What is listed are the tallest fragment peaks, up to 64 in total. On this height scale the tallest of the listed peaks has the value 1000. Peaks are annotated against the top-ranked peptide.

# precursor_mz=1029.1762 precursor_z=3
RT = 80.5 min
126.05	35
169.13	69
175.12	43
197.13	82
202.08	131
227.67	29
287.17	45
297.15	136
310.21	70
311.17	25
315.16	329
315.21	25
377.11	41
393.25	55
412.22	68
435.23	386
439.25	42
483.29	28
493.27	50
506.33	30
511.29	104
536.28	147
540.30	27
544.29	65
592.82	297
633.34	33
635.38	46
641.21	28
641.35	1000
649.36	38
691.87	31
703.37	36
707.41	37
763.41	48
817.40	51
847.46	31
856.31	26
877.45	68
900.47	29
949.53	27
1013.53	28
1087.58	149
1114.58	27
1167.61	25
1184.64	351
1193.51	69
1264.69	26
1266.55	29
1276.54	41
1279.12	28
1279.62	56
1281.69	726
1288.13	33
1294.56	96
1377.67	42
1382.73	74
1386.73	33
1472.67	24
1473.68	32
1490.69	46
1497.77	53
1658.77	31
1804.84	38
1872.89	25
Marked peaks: y1 +R = 175.12, y3 +PY = 435.23, y4 +T = 536.28, y5 +L = 649.36, y6 +N = 763.41, y7 +N = 877.45, y9 +PL = 1087.58, y9²⁺ = 544.29, y10 +P = 1184.64, y10²⁺ = 592.82, y11 +P = 1281.69, y11²⁺ = 641.35, y12 +T = 1382.73, y12²⁺ = 691.87, y13 +D = 1497.77, y16 +NTC[Carbamidomethyl] = 1872.89, y22²⁺ = 1288.13, b2 +NS = 202.08, b3 +L = 315.16, b4 +P = 412.22, b5 +V = 511.29, b7 +PV = 707.41, b9 +LE = 949.53, b16 = 1804.84, y10-NH3 = 1167.61, y22-H2O²⁺ = 1279.12, y22-NH3²⁺ = 1279.62, y24-NH3²⁺ = 1377.67, b3-H2O = 297.15, b5-H2O = 493.27, a3 = 287.17, a5 = 483.29, int. PV-CO = 169.13, int. PV = 197.13, int. LPV = 310.21, int. TC[Carbamidomethyl]D = 377.11, int. PVPV = 393.25, int. PVLE = 439.25, int. PVPVL = 506.33, int. PVLET = 540.30, int. PVPVLE = 635.38, int. PVLETY = 703.37
Proposed sequence: NSLPVPVLETYNTC[Carbamidomethyl]DTPPPLNNLTPYR
Confidence in the match: 99%
Mods: carbamidomethylation on C14
Molecular formula: C137H213N35O44S
Calculated mass: 3084.5226 Da
Mass error: -5.1 ppm
Share of listed intensity explained: 87%
Cleavages seen: 18 of 26
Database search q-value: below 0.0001
Protein match: Actin-binding protein WASF2 (WASF2, Q9Y6W5)
Position in protein: 114-140
Protein's organism: Homo sapiens
Precursor neutral mass: 3084.507 Da
Stretches of unproven order: N1-S2, P6-V7, L8-E9, T10-Y11, N12-C14, P19-L20, P25-Y26

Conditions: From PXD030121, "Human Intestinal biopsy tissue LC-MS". The sample material stems from Homo sapiens. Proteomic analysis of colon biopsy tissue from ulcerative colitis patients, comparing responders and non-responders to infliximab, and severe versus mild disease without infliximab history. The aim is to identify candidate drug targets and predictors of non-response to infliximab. Experimental condition: material: colon biopsy tissue; clinical group: severe ulcerative colitis; treatment: none (no infliximab history). Digestion was done with trypsin. Mass spectrometer: Orbitrap Exploris 480. Fragmentation method: HCD.